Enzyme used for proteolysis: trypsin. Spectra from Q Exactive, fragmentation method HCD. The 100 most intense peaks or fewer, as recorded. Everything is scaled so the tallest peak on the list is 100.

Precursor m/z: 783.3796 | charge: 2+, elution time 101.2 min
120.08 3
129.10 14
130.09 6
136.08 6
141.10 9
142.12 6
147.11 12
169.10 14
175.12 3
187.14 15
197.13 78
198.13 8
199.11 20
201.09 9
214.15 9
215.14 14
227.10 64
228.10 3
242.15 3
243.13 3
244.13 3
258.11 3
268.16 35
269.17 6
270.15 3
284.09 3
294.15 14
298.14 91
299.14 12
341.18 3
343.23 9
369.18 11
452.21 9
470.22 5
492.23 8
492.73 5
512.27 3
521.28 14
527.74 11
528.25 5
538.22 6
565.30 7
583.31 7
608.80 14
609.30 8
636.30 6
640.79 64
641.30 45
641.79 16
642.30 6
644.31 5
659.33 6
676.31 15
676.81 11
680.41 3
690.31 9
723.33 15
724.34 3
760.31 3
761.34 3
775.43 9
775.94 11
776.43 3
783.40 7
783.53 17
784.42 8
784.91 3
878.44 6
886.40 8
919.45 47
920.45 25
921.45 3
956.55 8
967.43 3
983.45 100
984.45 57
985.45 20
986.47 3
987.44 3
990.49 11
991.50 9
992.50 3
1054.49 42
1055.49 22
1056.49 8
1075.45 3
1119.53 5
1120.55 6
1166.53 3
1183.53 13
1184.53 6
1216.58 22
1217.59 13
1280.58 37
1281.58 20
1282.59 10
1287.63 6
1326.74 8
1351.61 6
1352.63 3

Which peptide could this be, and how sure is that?
- ITAPEAPYSDNIM[+15.9949]K (confidence 99%)

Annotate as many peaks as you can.
y8 983.45; internal-APE 298.14; b2-H2O 197.13; internal-PE 227.10; y11^2+ 640.79; y8 M+1 984.45; y8-CH4SO 919.45; y11^2+ M+1 641.30; y9 1054.49; y11 1280.58; b3-H2O 268.16; y8-CH4SO M+1 920.45; y11-CH4SO 1216.58; y9 M+1 1055.49; y8 M+2 985.45; internal-PE-CO 199.11; y11 M+1 1281.58; y11^2+ M+2 641.79; y12^2+ 676.31; y6 723.33; a2 187.14; y11-CH4SO^2+ 608.80; b2 215.14; internal-AP 169.10; y2 294.15; y4 521.28; y1-H2O 129.10; y11-CH4SO M+1 1217.59; y10 1183.53; internal-APE M+1 299.14; y1 147.11; y9-CH4SO 990.49; y12^2+ M+1 676.81; internal-APEA 369.18; y9^2+ 527.74; y11 M+2 1282.59; internal-PYSDNI 690.31; internal-EA 201.09; internal-AP-CO 141.10; y9-CH4SO M+1 991.50; y3-CH4SO 343.23; y8^2+ 492.23; b2-H2O M+1 198.13; y11-CH4SO^2+ M+1 609.30; y7 886.40; y9 M+2 1056.49; b6-H2O 565.30; b6 583.31; y6-CH4SO 659.33; b3-H2O M+1 269.17; y5 636.30; immonium Y 136.08; y12 1351.61; y1-NH3 130.09; y11^2+ M+3 642.30; y10 M+1 1184.53; y10-CH4SO 1119.53; y8^2+ M+1 492.73; y9^2+ M+1 528.25; y8-CH4SO M+2 921.45; internal-TAP 270.15; internal-PE M+1 228.10; y9-CH4SO M+2 992.50; b5 512.27; y6 M+1 724.34

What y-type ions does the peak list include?
y1, y2, y4, y5, y6, y7, y8, y9, y10, y11 and y12.

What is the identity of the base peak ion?
That's y8 at m/z 983.45, in other words the last 8 residues (PYSDNIMK), charge 1+.